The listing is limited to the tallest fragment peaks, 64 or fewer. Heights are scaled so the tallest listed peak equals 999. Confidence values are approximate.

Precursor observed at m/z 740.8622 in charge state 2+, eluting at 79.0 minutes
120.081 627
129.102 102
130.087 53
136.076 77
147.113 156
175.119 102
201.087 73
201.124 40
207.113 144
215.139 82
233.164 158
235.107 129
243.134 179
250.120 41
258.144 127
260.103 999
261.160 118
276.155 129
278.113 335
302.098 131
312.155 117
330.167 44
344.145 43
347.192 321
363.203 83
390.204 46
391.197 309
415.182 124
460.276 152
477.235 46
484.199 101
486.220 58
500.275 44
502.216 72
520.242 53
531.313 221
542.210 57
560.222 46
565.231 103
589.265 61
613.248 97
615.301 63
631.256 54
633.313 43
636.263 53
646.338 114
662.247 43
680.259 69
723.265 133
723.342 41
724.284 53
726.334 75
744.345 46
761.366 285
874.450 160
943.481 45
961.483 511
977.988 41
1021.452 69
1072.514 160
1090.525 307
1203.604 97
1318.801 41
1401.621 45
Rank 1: (carb)-SFLESIDDALAEK
Assignment confidence: almost certain
Modified residues: carbamylation on the N-terminus; Chemical formula: C64H101N15O25; Mass error: +0.4 ppm; Intensity explained: 77%; Bonds covered: 11 of 12; Source protein: TGF-beta-activated kinase 1 and MAP3K7-binding protein 1 (TAB1, Q15750); Location: 116-128; Precursor neutral mass: 1479.710 Da
Interpreted peaks:
120.081 627 imm F
129.102 102 y1-H2O
130.087 53 y1-NH3
136.076 77 unknown
147.113 156 y1
175.119 102 unknown
201.087 73 AE internal
201.124 40 SI internal
207.113 144 unknown
215.139 82 LE-CO internal
233.164 158 FL-CO internal
235.107 129 unknown
243.134 179 LE internal
250.120 41 a2
258.144 127 y2-H2O
260.103 999 b2-H2O
261.160 118 FL internal
276.155 129 y2
278.113 335 b2
302.098 131 DDA internal
312.155 117 unknown
330.167 44 y3-NH3
344.145 43 IDD internal
347.192 321 y3
363.203 83 a3
390.204 46 FLE internal
391.197 309 b3
415.182 124 IDDA internal
460.276 152 y4
477.235 46 FLES internal
484.199 101 unknown
486.220 58 unknown
500.275 44 unknown
502.216 72 unknown
520.242 53 b4
531.313 221 y5
542.210 57 unknown
560.222 46 unknown
565.231 103 unknown
589.265 61 b5-H2O
613.248 97 unknown
615.301 63 unknown
631.256 54 unknown
633.313 43 unknown
636.263 53 unknown
646.338 114 y6
662.247 43 unknown
680.259 69 unknown
723.265 133 unknown
723.342 41 unknown
724.284 53 unknown
726.334 75 unknown
744.345 46 y7-NH3
761.366 285 y7
874.450 160 y8
943.481 45 unknown
961.483 511 y9
977.988 41 unknown
1021.452 69 b9
1072.514 160 y10-H2O
1090.525 307 y10
1203.604 97 y11
1318.801 41 unknown
1401.621 45 unknown

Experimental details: Organism: Homo sapiens. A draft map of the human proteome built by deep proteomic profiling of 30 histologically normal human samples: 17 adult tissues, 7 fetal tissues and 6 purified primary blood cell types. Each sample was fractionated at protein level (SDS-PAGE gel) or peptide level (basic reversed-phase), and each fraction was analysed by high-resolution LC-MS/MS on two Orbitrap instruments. Conditions of this sample: clinical group: histologically normal; time: adult; material: CD4+ T cells; extract: basic reversed-phase peptide fractionation; method: basic reversed-phase fractionation, LTQ Orbitrap Elite; fraction: 06. The digestion used trypsin. Dissociation method: HCD.